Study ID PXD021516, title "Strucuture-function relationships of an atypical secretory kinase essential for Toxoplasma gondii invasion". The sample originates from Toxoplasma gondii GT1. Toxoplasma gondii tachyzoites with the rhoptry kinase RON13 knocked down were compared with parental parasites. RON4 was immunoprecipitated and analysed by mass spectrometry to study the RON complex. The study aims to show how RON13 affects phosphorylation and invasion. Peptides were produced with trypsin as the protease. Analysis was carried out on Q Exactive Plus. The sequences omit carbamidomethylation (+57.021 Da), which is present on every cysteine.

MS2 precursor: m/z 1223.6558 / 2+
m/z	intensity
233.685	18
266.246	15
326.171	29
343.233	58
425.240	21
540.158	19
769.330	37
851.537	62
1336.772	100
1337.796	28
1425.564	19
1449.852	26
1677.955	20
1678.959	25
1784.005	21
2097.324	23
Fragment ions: 343.233 y3, 851.537 y9, 1336.772 y14, 1449.852 y15, 1677.955 y17, 769.330 b8, 326.171 internal DPL, 1678.959 y17 iso1
Proposed peptide: GDGDPLDVVEIGSEVLPVGGVVPVK, 60%; or something unlisted, 40%
Precursor neutral mass: 2445.297 Da